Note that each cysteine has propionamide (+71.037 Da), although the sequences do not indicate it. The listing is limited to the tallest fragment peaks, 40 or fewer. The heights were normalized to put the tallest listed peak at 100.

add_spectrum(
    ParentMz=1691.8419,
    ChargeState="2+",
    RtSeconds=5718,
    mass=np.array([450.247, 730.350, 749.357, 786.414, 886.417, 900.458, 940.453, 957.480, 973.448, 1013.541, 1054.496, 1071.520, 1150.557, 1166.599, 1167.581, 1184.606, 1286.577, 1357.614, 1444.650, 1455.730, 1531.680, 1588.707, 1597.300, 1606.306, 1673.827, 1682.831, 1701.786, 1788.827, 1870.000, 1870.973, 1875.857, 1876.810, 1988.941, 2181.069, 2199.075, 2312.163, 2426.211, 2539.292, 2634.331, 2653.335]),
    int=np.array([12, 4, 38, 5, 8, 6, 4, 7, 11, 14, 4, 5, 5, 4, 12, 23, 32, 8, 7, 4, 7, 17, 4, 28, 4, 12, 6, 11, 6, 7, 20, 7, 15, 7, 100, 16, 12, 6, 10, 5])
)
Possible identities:
1) GNPGFSGLNLNIPILSSLGSSAPSESHPSDFQR [secure]
PTMs: none | Molecular formula: C147H228N42O50 | Mass error: +3.0 ppm | Backbone bonds with an ion: 20 of 32 | Species: Homo sapiens | Measured neutral mass: 3381.669 Da
Peak labels:
- 450.25: y_3
- 730.35: b_8
- 749.36: y_6
- 886.42: y_7
- 940.45: b_10-NH3
- 957.48: b_10
- 973.45: y_8
- 1054.50: b_11-NH3
- 1071.52: b_11
- 1166.60: b_12-H2O
- 1167.58: b_12-NH3
- 1184.61: b_12
- 1286.58: y_11
- 1357.61: y_12
- 1444.65: y_13
- 1455.73: y_28^2
- 1531.68: y_14
- 1588.71: y_15
- 1597.30: y_31-H2O^2
- 1606.31: y_31^2
- 1682.83: precursor-H2O^2
- 1701.79: y_16
- 1788.83: y_17
- 1875.86: y_18
- 1988.94: y_19
- 2181.07: y_21-H2O
- 2199.08: y_21
- 2312.16: y_22
- 2426.21: y_23
- 2539.29: y_24
- 2634.33: b_27
- 2653.34: y_25

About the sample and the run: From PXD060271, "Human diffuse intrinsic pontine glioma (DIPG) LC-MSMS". Sample: Homo sapiens. The protease here was trypsin. Fragmentation: HCD; instrument: Q Exactive HF.